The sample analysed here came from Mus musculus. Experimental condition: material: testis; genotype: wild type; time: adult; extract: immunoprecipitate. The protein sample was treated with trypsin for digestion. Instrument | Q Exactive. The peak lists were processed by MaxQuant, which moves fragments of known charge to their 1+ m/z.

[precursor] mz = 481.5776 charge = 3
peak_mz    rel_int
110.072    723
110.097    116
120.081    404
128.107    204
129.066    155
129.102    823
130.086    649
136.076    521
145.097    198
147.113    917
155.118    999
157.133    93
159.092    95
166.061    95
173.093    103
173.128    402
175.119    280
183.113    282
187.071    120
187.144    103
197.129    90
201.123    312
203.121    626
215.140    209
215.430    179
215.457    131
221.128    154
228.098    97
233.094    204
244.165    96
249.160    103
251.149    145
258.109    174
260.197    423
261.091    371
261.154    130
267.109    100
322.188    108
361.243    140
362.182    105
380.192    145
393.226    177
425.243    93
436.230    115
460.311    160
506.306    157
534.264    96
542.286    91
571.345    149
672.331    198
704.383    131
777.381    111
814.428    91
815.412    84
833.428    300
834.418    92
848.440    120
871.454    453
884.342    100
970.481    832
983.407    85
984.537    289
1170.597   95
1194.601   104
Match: VMEIHEEDVTLK
Est. probability: 99%
Competing matches: n/a
Mods: none; Elemental formula: C62H103N15O22S; Monoisotopic mass: 1441.7123 Da; Explained intensity: 42%; Bond coverage: 9 of 11; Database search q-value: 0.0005; Species: Mus musculus; Observed mass: 1441.711 Da; Specificity: one end was not made by the enzyme; Order not shown by the fragments: M2-E3, E7-D8
Peak annotations:
147.11,y1
970.48,y8
129.10,y1-18
110.07,Imm-H
130.09,y1-17
203.12,a2
260.20,y2
833.43,y7
672.33,y11^2+
460.31,y4
380.19,int. EIH
361.24,y3
704.38,y6
362.18,int. EIH-18
1194.60,y10-18
542.29,y9^2+
983.41,b8
815.41,y7-18